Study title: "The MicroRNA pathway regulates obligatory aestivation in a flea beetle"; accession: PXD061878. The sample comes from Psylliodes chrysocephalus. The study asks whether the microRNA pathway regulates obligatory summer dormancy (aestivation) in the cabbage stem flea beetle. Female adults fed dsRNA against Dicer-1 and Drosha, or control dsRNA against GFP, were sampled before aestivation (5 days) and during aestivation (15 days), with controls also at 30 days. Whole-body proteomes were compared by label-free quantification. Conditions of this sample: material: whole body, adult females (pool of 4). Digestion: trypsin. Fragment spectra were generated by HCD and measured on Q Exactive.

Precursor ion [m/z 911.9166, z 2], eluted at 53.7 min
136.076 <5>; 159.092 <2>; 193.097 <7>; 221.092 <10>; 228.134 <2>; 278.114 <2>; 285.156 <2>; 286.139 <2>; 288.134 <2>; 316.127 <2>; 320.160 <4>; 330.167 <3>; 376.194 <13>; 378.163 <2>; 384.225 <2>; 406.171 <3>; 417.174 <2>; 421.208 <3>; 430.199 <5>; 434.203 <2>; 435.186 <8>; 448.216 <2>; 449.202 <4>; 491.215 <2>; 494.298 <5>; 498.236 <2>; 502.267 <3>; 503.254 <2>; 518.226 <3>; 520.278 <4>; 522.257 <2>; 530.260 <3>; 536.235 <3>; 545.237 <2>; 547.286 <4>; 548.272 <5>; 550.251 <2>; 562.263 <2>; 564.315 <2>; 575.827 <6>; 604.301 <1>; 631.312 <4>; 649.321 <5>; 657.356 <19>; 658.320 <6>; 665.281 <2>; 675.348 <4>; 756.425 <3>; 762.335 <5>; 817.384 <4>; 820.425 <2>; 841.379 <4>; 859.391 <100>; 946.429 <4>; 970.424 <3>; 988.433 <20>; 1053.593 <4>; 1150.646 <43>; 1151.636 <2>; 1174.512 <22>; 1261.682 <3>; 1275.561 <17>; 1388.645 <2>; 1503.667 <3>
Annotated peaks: 376.19: y4 | 665.28: y7 | 762.34: y8 | 859.39: y9 | 430.20: y9(2+) | 988.43: y10 | 1174.51: y11 | 1275.56: y12 | 1388.65: y13 | 1503.67: y14 | 221.09: b2 | 320.16: b3 | 435.19: b4 | 548.27: b5 | 649.32: b6 | 841.38: y9-H2O | 970.42: y10-H2O | 417.17: b4-H2O | 530.26: b5-H2O | 631.31: b6-H2O | 817.38: b7-H2O | 946.43: b8-H2O | 193.10: a2 | 520.28: a5 | 288.13: internal TW | 316.13: internal WE | 330.17: internal DLT | 378.16: internal YVD | 136.08: Y immonium | 159.09: W immonium
Putative IDs:
1. GYVDLTWEPPSSDGGSR	high
Elemental formula: C79H115N21O29
Calculated mass: 1821.8170 Da
Precursor error: +0.9 ppm
Explained intensity: 65%
Cleavages seen: 10 of 16
Protein match: non-specific serine/threonine protein kinase (PSYICH_LOCUS4557, A0A9P0CR31)
Protein positions: 7124-7140
Species: Psylliodes chrysocephalus